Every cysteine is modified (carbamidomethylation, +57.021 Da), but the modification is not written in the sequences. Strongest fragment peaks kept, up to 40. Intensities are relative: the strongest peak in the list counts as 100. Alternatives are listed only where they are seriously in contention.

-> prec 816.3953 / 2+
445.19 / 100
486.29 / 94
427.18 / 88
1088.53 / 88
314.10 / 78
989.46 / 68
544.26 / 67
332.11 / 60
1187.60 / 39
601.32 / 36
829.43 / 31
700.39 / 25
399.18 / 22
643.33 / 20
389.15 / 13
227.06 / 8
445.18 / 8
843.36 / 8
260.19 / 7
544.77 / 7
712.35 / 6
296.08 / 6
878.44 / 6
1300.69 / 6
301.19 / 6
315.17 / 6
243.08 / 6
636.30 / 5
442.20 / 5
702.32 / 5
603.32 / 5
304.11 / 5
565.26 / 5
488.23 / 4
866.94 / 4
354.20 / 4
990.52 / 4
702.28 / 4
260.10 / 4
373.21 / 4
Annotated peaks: 260.19: y2 +LK, 486.29: y4 +PE, 601.32: y5 +D, 700.39: y6 +V, 829.43: y7 +E, 989.46: y8 +C, 1088.53: y9 +V, 544.77: y9(2+), 1187.60: y10 +V, 1300.69: y11 +L, 332.11: b3 +[Acetyl]-SDS, 445.19: b4 +L, 544.26: b5 +V, 643.33: b6 +V, 227.06: b2-H2O, 314.10: b3-H2O, 427.18: b4-H2O, 304.11: a3, 260.10: internal VC, 389.15: internal VCE
Hits:
1) [Acetyl]-SDSLVVCEVDPELK (confidence 99%)
Formula: C69H114N16O27S | Monoisotopic mass: 1630.7760 Da | Mass error: +0.0 ppm | Share of listed intensity explained: 87% | Backbone bonds with an ion: 9 of 13 | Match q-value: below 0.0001 | Protein: Glia maturation factor gamma (Gmfg, Q9ERL7) | Position in protein: 2-15 | Organism: Mus musculus | Precursor neutral mass: 1630.776 Da | Residues the ladder does not order: S1-S3, P11-E12, L13-K14

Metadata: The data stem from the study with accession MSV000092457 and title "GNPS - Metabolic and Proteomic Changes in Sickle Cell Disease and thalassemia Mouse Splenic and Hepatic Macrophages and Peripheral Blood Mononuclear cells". Organism of origin: Mus musculus. Recorded for this sample: material: spleen macrophages; health: beta-thalassemia; genotype: Hbbth3/+ (heterozygous beta1/beta2 globin deletion). Peptides were generated by digestion with trypsin. Instrument = timsTOF Pro 2.